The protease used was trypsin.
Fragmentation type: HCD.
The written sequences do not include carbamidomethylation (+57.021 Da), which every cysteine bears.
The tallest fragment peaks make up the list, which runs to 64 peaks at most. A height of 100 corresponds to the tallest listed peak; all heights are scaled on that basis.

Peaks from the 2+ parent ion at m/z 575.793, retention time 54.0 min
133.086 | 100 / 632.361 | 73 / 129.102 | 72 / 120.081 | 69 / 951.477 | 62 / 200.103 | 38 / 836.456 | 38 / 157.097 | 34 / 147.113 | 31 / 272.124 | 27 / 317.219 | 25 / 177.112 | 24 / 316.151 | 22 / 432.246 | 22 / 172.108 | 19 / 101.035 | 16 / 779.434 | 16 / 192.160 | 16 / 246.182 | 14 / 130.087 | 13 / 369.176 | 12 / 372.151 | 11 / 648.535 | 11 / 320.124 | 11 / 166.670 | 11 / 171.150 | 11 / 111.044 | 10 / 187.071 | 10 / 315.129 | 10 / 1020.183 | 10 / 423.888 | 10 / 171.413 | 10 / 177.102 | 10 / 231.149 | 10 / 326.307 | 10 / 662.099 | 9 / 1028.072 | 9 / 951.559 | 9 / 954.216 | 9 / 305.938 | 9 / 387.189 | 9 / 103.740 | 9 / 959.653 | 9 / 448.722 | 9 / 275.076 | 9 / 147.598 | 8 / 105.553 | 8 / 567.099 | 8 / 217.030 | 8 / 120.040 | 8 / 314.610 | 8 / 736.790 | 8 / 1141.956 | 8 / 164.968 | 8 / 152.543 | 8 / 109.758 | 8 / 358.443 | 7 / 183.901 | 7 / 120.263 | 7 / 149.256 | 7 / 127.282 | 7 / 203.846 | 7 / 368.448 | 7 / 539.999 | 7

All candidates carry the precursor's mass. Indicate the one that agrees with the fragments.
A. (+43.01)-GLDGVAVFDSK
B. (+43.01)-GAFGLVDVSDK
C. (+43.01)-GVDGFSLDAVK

Option C.

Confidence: firm
Fragment ions: 101.035 -> b1; 120.081 -> imm. F; 129.102 -> y1-H2O; 130.087 -> y1-NH3; 147.113 -> y1; 172.108 -> a2; 187.071 -> internal DA; 200.103 -> b2; 246.182 -> y2; 272.124 -> internal VDG; 315.129 -> b3; 316.151 -> internal SLD; 317.219 -> y3; 320.124 -> internal DGF; 372.151 -> b4; 387.189 -> internal SLDA; 432.246 -> y4; 632.361 -> y6; 779.434 -> y7; 836.456 -> y8; 951.477 -> y9